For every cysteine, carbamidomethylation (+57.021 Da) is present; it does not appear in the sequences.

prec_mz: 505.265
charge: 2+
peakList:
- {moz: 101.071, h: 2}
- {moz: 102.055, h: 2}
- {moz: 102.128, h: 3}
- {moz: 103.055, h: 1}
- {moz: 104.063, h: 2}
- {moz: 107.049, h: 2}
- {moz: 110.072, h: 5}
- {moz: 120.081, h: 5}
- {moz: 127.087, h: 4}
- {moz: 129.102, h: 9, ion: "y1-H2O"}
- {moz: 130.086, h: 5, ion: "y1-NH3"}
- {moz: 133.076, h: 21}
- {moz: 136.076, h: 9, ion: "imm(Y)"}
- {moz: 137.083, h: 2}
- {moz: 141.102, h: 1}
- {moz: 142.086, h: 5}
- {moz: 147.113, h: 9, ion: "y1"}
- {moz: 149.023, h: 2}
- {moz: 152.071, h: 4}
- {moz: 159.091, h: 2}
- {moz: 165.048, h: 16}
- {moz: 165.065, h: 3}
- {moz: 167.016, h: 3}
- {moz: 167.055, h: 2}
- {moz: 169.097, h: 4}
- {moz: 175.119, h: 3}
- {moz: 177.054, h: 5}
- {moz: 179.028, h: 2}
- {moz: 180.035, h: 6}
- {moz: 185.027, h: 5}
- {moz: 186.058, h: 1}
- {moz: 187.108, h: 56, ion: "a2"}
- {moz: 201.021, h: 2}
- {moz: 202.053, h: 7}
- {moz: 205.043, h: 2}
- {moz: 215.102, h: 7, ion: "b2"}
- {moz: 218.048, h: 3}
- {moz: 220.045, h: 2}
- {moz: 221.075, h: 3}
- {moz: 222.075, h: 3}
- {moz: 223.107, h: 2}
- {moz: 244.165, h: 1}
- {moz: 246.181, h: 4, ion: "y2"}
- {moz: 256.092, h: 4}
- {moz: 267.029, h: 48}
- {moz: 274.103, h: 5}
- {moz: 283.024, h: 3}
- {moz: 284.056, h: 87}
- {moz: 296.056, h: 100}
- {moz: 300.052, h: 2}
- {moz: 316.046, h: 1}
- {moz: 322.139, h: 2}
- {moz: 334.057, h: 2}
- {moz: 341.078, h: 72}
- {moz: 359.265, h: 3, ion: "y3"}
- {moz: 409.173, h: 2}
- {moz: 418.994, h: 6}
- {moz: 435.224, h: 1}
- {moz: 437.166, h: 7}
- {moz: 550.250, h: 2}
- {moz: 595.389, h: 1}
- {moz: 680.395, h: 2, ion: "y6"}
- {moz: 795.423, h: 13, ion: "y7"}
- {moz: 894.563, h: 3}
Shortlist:
- DVDSAYLVK, probability 99%
Chemical formula: C45H72N10O16
Calculated monoisotopic mass: 1008.5128 Da
Matched intensity: 19%
Observed mass: 1008.515 Da

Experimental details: Sample origin: Danio rerio. The proteins were cleaved with trypsin. MS/MS acquired on Q Exactive. Fragment peaks have been charge-reduced to 1+ wherever their charge could be determined.